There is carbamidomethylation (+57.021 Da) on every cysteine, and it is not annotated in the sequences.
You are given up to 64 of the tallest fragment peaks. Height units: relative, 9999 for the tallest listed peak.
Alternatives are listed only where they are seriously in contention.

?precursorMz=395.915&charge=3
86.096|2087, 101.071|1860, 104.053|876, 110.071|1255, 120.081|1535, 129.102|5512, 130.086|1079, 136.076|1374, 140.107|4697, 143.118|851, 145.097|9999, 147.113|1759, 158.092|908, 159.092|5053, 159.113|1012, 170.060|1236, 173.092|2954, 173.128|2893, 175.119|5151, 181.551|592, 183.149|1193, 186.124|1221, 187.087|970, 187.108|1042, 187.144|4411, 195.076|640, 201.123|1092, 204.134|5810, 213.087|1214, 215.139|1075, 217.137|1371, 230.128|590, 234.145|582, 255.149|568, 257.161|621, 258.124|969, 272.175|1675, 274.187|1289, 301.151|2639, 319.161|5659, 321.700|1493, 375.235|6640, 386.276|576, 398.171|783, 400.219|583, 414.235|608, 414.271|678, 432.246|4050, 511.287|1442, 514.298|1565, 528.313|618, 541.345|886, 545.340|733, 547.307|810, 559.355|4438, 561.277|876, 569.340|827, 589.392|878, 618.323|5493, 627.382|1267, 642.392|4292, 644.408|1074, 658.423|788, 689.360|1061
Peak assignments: y1+ +R = 175.12, y2+ +V = 274.19, y3+ +T = 375.24, y4+ +K(+56.03) = 559.36, y5+ +V = 658.42, b4+ = 414.27, b5+ +N = 528.31, b6+ +V = 627.38, y1-NH3+ = 158.09, y2-NH3+ = 257.16, y4-H2O+ = 541.35, b5-NH3+ = 511.29, a4+ = 386.28
Candidate: KVSVNVK(+56.03)TVR [probable]
Modified residues: propionylation on K7 | Chemical formula: C52H96N16O15 | Theoretical neutral mass: 1184.7241 Da | Intensity explained: 19% | Backbone bonds with an ion: 6 of 9 | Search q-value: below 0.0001 | Protein match: Caveolae-associated protein 1 (CAVIN1, Q6NZI2) | Residues: 116-125 | Species: Homo sapiens | Precursor neutral mass: 1184.723 Da | Order not shown by the fragments: K1-V4

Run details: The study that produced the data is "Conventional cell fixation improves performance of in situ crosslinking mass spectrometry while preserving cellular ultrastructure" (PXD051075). Species listed for the study: Escherichia coli and Homo sapiens. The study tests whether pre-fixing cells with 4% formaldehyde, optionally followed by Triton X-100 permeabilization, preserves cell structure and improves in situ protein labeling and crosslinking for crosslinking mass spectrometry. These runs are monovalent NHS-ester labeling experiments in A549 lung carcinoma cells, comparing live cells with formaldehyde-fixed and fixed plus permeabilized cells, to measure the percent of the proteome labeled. Conditions of this sample: strain: A549; material: cells; treatment: no fixation; dose: 1 mM labeling reagent; time: 30 min labeling; medium: Ham's F-12K with 10% FBS. Enzymatic digestion was performed using trypsin. Spectra from Orbitrap Eclipse, fragmentation method HCD.